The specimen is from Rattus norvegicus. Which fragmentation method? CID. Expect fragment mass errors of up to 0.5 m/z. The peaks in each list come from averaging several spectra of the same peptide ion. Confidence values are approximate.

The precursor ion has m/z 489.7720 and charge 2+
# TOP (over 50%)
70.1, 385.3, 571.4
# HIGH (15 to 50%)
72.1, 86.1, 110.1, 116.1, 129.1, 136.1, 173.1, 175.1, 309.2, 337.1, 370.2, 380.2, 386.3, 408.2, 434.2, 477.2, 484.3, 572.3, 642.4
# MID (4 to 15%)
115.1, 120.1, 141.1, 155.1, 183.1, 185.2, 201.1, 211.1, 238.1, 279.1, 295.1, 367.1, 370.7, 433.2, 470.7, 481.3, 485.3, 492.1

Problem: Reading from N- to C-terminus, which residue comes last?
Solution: R = arginine.

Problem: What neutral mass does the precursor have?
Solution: 977.529 Da, from (m/z − 1.00728) × 2.

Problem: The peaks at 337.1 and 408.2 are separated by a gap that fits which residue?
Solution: A difference of 71.1 is observed; it matches alanine (A), residue mass 71.0.

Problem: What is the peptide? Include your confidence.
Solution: Q(pyro)AGPASVPLR
Reliability: 0.99

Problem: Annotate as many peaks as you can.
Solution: immonium P 70.1, immonium V 72.1, immonium L/I 86.1, a2 155.1, y1 175.1, b2 183.1, a4 309.2, b4 337.1, y7 2+ 370.2, a5 380.2, y3 385.3, y3 M+1 386.3, b5 408.2, b6-H2O 477.2, y4 484.3, y4 M+1 485.3, y5 571.4, y5 M+1 572.3, y6 642.4

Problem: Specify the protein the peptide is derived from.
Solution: Protein disulfide-isomerase A3 (Pdia3, P11598), residues 131 to 140.